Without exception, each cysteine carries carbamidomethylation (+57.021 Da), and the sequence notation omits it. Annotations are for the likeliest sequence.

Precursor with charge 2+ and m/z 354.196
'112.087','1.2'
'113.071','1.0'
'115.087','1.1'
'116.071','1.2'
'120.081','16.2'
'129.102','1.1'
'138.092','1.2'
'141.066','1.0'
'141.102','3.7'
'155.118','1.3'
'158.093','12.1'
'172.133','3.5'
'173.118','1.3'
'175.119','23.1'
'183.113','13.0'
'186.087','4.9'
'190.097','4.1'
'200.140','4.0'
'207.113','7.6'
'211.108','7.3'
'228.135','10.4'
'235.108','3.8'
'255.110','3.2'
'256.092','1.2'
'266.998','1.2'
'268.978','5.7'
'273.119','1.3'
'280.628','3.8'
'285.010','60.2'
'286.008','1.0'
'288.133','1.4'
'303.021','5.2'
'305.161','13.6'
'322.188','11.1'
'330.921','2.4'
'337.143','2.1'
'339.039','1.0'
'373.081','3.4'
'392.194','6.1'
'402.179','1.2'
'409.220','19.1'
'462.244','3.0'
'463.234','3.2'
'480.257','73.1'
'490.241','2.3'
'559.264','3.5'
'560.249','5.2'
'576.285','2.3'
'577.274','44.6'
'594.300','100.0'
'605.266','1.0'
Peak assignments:
594.300	y5
480.257	y4
577.274	y5-17
175.119	y1
409.220	y3
120.081	immonium F
305.161	y2-17
158.093	y1-17
322.188	y2
228.135	b2
207.113	internal-SF-28
211.108	b2-17
392.194	y3-17
186.087	internal-NA
200.140	a2
235.108	internal-SF
463.234	y4-17
255.110	internal-NAS-18
462.244	y4-18
576.285	y5-18
273.119	internal-NAS
112.087	immonium R-17
Match: INASFR, probability 99%
PTMs: none
Monoisotopic mass: 706.3762 Da
Backbone bonds with an ion: 5 of 5
From protein: Plasmalemma vesicle-associated protein (PLVAP, Q9BX97)
Measured neutral mass: 706.377 Da

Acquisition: In terms of species, the sample is from Homo sapiens. Proteolysis: trypsin. Method used for fragmentation: HCD.